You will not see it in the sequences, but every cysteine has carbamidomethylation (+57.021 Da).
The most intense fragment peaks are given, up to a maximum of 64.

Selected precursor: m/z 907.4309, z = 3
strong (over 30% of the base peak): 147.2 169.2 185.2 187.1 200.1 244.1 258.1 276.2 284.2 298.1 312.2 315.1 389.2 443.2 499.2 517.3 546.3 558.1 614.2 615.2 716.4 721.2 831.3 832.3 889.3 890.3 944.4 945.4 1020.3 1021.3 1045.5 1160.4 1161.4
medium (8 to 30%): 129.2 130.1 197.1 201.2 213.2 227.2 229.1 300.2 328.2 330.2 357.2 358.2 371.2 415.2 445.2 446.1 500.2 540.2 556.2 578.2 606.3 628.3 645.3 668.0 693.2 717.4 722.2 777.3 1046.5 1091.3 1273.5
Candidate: DPVMDYPAMAQDLLDTLDAQQIEK (almost certain)
Modifications: none
Molecular formula: C117H186N28O42S2
Precursor error: -0.4 ppm
Matched intensity: 60%
Residues the ladder does not order: D1-V3, P7-A8, Q11-D12
Fragment ions: y1 (147.2), a2 (185.2), y2 (276.2), a3 (284.2), b3 (312.2), y3-H2O (371.2), y3 (389.2), a4 (415.2), b4 (443.2), b8(2+) (445.2), y4 (517.3), b5-H2O (540.2), b5 (558.1), y5-NH3 (628.3), y5 (645.3), b12(2+) (668.0), a6 (693.2), y6 (716.4), y6 iso1 (717.4), b6 (721.2), b6 iso1 (722.2), y7 (831.3), y7 iso1 (832.3), b8 (889.3), b8 iso1 (890.3), y8 (944.4), b9 (1020.3), b9 iso1 (1021.3), y9 (1045.5), y9 iso1 (1046.5), b10 (1091.3), y10 (1160.4), y10 iso1 (1161.4), y11 (1273.5)

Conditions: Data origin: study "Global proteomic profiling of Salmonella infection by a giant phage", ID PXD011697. Organism of origin: Salmonella phage SPN3US. Conditions of this sample: material: cells; medium: M9CA medium with glucose. The protease here was trypsin. Tandem mass spectra were obtained on Orbitrap Fusion Lumos. Fragment masses are of low resolution, good to about 0.5 m/z.